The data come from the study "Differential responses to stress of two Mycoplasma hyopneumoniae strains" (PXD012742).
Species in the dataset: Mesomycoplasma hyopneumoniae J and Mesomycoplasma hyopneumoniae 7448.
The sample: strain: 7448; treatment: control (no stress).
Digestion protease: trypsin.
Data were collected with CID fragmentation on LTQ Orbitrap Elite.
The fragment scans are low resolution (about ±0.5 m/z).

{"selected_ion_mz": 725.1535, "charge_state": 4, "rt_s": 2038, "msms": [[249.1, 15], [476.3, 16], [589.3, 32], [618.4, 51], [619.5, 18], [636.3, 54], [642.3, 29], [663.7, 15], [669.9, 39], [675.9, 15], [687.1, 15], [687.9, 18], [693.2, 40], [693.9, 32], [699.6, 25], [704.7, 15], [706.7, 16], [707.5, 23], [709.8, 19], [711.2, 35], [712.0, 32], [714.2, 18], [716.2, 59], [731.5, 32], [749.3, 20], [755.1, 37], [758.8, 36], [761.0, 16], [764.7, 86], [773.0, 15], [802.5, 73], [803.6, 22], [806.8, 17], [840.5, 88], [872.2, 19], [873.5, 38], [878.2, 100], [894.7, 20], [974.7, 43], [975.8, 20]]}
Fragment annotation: 618.4 = y6, 731.5 = y7 +I, 802.5 = y8 +A, 873.5 = y9 +A, 974.7 = y10 +T, 709.8 = y14^2, 806.8 = y16^2 +HG, 712.0 = y21^3, 764.7 = y23^3 +GT, 840.5 = y25^3 +NI, 878.2 = y26^3 +I, 642.3 = b18^3, 675.9 = b19^3 +T, 699.6 = b20^3 +A, 761.0 = b22^3 +AI, 249.1 = b2-H2O, 476.3 = b4-H2O, 589.3 = b5-H2O, 619.5 = y6 M+1, 803.6 = y8 M+1, 975.8 = y10 M+1
Proposed peptide: EHINIGTIGHVDHGKTTLTAAISTVLAK 0.90
Formula: C127H213N37O40
Precursor mass error: +2.7 ppm
Explained intensity: 60%
Bonds covered: 11 of 27
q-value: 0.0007
From protein: Elongation factor Tu (tuf, Q4A9G1)
Protein positions: 17-44
Observed mass: 2896.585 Da
Order not shown by the fragments: E1-H2, N4-I5, G6-T7, I8-D12, H13-G14, K15-L18, S23-K28